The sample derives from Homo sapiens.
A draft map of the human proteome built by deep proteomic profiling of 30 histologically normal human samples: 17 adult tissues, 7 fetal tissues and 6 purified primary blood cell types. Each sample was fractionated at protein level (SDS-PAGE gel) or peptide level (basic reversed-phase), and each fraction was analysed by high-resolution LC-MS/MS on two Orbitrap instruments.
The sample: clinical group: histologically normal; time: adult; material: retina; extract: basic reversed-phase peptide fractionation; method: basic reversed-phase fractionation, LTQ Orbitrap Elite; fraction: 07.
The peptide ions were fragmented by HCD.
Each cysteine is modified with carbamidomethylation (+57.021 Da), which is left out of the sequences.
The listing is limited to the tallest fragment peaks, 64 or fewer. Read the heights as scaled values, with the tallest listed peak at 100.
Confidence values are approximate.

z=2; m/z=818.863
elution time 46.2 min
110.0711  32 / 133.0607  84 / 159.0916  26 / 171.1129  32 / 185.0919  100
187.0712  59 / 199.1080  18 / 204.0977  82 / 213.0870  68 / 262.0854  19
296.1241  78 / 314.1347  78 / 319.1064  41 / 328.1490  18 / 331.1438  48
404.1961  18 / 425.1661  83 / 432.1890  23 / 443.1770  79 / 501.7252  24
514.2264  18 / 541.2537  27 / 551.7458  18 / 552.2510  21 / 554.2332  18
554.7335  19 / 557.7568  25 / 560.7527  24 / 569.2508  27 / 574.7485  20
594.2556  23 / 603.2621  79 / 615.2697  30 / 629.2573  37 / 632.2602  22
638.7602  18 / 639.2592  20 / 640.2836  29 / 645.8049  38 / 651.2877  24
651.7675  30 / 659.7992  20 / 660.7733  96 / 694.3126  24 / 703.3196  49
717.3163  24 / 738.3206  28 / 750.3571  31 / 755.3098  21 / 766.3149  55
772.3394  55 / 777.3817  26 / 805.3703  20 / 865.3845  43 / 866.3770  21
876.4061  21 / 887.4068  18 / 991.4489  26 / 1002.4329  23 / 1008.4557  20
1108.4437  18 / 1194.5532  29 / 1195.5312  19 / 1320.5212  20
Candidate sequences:
* DPTEWHVHTCGLAN: almost certain
PTMs: only the fixed ones; Molecular formula: C70H101N21O23S; Calculated monoisotopic mass: 1635.7100 Da; Share of listed intensity explained: 70%; Bonds covered: 12 of 13; Protein: Aryl-hydrocarbon-interacting protein-like 1 (AIPL1, Q9NZN9)
Annotation: a2 185.0919; b11 2+ 660.7733; y1 133.0607; b4-H2O 425.1661; y2 204.0977; b4 443.1770; b3-H2O 296.1241; b3 314.1347; b2 213.0870; y2-NH3 187.0712; y7 772.3394; b6 766.3149; internal CGL 331.1438; b7 865.3845; internal TCG 319.1064; b5 629.2573; Imm-H 110.0711; internal GL 171.1129; internal PTEWHV 750.3571; b11-H2O 2+ 651.7675; y10 1194.5532; a6 738.3206; y9-NH3 991.4489; Imm-W 159.0916; internal PTEWH 651.2877; b12 2+ 717.3163; b8 2+ 501.7252; internal TCGL 432.1890; b8 1002.4329; b10 2+ 632.2602; y7-NH3 755.3098; b9 2+ 552.2510; internal TC 262.0854; internal PTE 328.1490; internal PTEW 514.2264; internal PT 199.1080; internal TEWH 554.2332